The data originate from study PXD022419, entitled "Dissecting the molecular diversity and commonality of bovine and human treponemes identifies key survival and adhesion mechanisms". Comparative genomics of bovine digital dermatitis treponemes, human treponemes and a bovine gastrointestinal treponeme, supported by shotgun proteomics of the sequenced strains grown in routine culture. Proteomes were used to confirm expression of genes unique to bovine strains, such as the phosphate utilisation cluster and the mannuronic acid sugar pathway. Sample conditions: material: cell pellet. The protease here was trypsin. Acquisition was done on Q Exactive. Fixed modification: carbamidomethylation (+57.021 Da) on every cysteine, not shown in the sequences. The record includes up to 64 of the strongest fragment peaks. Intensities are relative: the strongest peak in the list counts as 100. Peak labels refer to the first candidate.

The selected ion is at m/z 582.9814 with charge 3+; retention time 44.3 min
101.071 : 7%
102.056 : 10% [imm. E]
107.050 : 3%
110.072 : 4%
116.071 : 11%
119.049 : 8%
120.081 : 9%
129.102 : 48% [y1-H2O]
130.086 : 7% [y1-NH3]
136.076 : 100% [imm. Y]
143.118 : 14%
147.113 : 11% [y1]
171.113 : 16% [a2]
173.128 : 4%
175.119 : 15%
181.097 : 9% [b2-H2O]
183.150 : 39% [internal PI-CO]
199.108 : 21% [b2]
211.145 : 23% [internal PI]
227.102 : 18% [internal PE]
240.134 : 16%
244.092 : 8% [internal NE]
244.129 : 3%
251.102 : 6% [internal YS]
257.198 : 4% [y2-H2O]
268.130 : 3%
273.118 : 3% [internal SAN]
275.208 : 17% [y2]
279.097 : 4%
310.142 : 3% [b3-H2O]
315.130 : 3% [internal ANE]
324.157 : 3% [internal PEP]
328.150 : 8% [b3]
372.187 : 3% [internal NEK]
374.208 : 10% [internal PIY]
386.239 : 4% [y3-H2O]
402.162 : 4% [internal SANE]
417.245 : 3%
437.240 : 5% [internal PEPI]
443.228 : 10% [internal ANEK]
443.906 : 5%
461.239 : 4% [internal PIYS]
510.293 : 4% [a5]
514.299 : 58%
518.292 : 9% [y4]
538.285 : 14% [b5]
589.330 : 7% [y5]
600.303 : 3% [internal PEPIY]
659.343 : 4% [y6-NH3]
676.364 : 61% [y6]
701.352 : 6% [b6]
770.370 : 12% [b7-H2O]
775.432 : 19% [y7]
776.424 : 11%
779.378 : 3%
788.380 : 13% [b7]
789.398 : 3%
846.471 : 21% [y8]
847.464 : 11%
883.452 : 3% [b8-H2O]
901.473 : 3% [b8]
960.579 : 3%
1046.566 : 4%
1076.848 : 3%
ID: TPEPIYSIAVSANEKK
Match probability: 0.99
Next best: none
Mods: none
Molecular formula: C78H127N19O26
Monoisotopic mass: 1745.9200 Da
Precursor mass error: +1.4 ppm
Matched intensity: 74%
Backbone bonds with an ion: 12 of 15
Measured neutral mass: 1745.922 Da
Stretches of unproven order: T1-P2, P4-I5, N13-E14